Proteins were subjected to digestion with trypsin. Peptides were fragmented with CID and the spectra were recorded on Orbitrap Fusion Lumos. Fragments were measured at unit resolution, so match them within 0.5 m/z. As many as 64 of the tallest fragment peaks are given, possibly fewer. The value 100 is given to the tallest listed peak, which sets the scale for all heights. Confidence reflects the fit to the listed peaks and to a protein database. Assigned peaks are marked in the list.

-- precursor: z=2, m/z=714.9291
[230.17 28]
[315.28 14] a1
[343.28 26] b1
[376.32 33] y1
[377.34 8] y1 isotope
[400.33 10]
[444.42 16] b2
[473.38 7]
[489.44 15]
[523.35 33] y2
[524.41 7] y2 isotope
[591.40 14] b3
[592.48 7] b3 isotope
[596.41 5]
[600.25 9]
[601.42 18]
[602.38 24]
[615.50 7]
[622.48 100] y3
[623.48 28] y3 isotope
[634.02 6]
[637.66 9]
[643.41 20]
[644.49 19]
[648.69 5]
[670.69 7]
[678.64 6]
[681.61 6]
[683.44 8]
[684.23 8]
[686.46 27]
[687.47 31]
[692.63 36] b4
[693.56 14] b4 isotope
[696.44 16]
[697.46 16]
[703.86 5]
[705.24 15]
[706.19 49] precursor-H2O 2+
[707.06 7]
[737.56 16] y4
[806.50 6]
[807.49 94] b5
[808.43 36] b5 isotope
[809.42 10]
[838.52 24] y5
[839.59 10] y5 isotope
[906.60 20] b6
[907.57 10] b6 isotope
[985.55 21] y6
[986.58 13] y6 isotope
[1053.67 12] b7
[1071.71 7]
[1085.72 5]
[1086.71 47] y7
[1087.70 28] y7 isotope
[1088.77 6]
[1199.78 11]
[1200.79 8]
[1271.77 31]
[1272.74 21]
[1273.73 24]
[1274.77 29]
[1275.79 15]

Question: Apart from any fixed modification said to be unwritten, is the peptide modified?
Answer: Yes. On the peptide: a TMT 6/10/11-plex tag on the N-terminus and a TMT 6/10/11-plex tag on K8.

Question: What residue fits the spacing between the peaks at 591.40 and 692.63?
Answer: Gap 101.23: threonine (T), residue mass 101.05.

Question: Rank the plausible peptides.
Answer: (tmt)-LTFTDVFK(tmt) [0.99]

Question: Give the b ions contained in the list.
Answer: b1, b2, b3, b4, b5, b6 and b7.